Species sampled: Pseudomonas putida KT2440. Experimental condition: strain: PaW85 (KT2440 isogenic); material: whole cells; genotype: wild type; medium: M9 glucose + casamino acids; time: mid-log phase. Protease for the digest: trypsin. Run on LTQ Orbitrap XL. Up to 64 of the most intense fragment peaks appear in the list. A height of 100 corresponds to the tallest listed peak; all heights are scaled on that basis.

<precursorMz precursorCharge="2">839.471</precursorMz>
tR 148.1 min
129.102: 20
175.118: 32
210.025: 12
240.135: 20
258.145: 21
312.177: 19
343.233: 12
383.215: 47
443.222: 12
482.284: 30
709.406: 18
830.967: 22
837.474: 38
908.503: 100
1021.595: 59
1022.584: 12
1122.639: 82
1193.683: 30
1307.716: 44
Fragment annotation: 908.503 y8, 1122.639 y10, 1021.595 y9, 383.215 y3, 1307.716 y12, 837.474 y7, 175.118 y1, 482.284 y4, 1193.683 y11, 830.967 p-NH3++, 258.145 b3, 240.135 b3-H2O, 312.177 y2, 709.406 y6
Best match: ISGLNATLAQNIVAHR - confident
Molecular formula: C72H124N24O22
Theoretical neutral mass: 1676.9322 Da
Intensity explained: 89%
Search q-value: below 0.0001
Protein's organism: Pseudomonas putida
Observed mass: 1676.927 Da